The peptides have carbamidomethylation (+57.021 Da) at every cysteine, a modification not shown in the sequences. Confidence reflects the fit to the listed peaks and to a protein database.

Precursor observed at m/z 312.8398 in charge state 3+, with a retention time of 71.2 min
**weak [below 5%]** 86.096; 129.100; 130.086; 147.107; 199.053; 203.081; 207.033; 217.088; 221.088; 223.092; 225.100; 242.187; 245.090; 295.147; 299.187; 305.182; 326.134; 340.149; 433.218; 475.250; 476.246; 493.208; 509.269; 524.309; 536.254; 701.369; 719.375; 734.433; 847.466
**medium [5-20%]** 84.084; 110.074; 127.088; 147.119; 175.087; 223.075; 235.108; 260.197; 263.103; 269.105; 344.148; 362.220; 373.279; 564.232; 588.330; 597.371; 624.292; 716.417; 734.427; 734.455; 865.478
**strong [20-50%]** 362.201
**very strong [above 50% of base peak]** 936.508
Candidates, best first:
1. AMHSHILK [65%]
2. AMHSHIIK [35%]
Observed mass: 935.498 Da
Annotated peaks (first sequence): 936.508 -> parent, 175.087 -> a2, 597.371 -> y5, 373.279 -> y3, 260.197 -> y2, 865.478 -> y7, 564.232 -> b5, 716.417 -> y6-18, 129.100 -> y1-18, 203.081 -> b2, 847.466 -> y7-18, 130.086 -> y1-17, 299.187 -> y5^2+, 340.149 -> b3, 734.433 -> y6, 86.096 -> imm(L/I), 242.187 -> y2-18

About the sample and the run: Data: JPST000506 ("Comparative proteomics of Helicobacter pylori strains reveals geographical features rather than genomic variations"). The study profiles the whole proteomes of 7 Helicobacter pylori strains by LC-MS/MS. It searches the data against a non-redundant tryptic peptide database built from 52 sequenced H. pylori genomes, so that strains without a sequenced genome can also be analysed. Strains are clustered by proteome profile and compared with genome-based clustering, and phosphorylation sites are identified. For digestion, trypsin was used.